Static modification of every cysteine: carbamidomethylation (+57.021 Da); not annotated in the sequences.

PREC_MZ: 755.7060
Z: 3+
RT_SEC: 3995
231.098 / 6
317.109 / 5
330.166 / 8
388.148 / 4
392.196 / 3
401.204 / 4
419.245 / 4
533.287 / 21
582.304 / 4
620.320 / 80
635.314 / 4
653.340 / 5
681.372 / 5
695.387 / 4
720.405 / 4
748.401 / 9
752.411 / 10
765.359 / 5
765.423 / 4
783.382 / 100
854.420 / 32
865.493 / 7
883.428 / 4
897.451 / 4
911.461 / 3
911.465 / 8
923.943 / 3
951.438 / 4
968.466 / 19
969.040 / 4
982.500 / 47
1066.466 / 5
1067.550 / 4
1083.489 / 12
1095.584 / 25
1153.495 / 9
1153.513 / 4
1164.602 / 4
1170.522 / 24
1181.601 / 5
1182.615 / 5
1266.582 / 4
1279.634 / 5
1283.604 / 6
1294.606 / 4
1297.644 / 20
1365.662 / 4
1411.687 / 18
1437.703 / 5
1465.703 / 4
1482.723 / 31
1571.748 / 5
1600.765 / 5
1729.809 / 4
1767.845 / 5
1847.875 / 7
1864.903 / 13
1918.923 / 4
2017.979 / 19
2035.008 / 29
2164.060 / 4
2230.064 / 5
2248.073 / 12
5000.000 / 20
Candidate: TEVAPHLYAISDNAYSNMLR
Chance of being right: 99%
Monoisotopic mass: 2264.0896 Da
Matched intensity: 82%
Bond coverage: 17 of 19
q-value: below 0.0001
Neutral mass: 2264.096 Da
Stretches of unproven order: M18-R20
What each peak is:
231.098 → b2
317.109 → int SDN
330.166 → b3
388.148 → int SDNA
392.196 → y6++
401.204 → b4
419.245 → y3
533.287 → y4
582.304 → int PHLYA
620.320 → y5
635.314 → b6
695.387 → int PHLYAI
720.405 → a7
748.401 → b7
783.382 → y6
854.420 → y7
911.461 → b8
923.943 → b17++
951.438 → y8-NH3
968.466 → y8
982.500 → b9
1066.466 → y9-NH3
1083.489 → y9
1095.584 → b10
1153.495 → y10-NH3
1164.602 → b11-H2O
1170.522 → y10
1182.615 → b11
1266.582 → y11-NH3
1279.634 → b12-H2O
1283.604 → y11
1297.644 → b12
1411.687 → b13
1465.703 → b14-NH3
1482.723 → b14
1767.845 → y15
1847.875 → y16-NH3
1864.903 → y16
1918.923 → y17-NH3
2017.979 → y18-NH3
2035.008 → y18
2164.060 → y19

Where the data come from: Organism: Adineta vaga. Sample conditions: material: whole animal soluble protein extract. Proteins were cut into peptides with trypsin. Which instrument? timsTOF Pro.